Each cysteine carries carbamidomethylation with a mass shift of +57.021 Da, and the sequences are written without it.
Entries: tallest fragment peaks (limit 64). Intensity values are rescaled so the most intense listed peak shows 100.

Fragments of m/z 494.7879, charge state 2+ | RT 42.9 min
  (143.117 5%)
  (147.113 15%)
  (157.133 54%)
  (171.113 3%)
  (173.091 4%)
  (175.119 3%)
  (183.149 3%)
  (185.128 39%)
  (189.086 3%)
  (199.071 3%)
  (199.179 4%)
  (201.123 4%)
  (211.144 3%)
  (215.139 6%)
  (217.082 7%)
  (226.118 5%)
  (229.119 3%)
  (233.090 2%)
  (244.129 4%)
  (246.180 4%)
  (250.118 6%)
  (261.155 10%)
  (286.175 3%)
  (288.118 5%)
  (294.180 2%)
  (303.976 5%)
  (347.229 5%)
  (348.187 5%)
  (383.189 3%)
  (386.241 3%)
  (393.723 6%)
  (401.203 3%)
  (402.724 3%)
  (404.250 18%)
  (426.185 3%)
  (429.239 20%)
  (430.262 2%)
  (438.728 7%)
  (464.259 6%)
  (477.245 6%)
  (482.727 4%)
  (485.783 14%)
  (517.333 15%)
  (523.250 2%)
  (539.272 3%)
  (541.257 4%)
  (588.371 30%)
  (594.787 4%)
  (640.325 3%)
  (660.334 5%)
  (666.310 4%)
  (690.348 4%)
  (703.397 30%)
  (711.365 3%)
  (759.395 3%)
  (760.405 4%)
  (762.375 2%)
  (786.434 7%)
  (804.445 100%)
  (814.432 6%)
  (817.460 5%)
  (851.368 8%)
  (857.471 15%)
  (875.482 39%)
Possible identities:
#1 LATDALGTVK 0.99
Mods: none; Theoretical neutral mass: 987.5601 Da; Error: +1.2 ppm; Matched intensity: 75%; Protein: Basement membrane-specific heparan sulfate proteoglycan core protein (LAMA1, F1MEG3); Residues: 1923-1932; Protein's organism: Bos taurus; Measured neutral mass: 987.561 Da
Fragment matches: y8 (804.45); a2 (157.13); b2 (185.13); y9 (875.48); y7 (703.40); y6 (588.37); y9-H2O^2 (429.24); y4 (404.25); y1 (147.11); y5 (517.33); y9-H2O (857.47); precursor-H2O^2 (485.78); internal TD (217.08); y8-H2O (786.43); y8-H2O^2 (393.72); internal ATD (288.12); internal LG-CO (143.12); y3 (347.23); y2 (246.18); internal AT (173.09); internal TV (201.12); internal LG (171.11); b4 (401.20); b3 (286.18); y8^2 (402.72); y4-H2O (386.24); internal TD-CO (189.09); b4-H2O (383.19); internal TD-H2O (199.07)

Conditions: Species: Bos taurus. Sample conditions: material: testes parenchyma. The digest was prepared with trypsin. Acquisition: HCD on Q Exactive.